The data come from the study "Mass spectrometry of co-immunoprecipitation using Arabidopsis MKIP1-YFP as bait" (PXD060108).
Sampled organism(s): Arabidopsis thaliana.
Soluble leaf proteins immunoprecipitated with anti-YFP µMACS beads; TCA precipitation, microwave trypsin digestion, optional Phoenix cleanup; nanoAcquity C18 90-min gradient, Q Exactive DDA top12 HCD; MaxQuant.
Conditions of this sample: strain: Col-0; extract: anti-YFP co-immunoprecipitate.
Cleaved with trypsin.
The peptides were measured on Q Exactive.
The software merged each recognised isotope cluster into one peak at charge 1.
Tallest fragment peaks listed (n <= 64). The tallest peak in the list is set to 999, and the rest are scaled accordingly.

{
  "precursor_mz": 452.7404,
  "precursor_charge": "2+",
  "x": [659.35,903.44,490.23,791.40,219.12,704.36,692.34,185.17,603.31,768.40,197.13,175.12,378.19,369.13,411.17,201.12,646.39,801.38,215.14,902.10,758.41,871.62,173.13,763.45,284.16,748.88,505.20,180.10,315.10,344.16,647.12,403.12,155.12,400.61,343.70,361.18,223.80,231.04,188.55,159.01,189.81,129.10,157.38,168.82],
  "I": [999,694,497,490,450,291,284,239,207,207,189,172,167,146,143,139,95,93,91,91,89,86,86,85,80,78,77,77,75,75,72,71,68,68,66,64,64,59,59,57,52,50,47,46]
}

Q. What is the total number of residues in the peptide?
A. Residue count: 8.

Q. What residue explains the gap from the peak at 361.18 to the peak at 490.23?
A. The two peaks differ by 129.05; this matches glutamate (E), residue mass 129.04.

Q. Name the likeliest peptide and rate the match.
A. LSTLEADR
Reliability: near certain, 99%
Next best: none close

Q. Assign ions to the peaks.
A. a2 173.13 | y1 175.12 | b2 201.12 | b3-H2O 284.16 | y3-NH3 344.16 | y3 361.18 | y4 490.23 | y5 603.31 | y6 704.36 | y7 791.40

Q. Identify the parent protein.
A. Multiple C2 domain and transmembrane region protein 5 (MCTP5, Q9LXU2), residues 454 to 461 (other genes whose proteins hold it: 5).

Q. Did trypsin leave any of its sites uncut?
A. None.

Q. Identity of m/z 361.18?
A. Identity of m/z 361.18: y3 - the last 3 residues (ADR), charge 1+.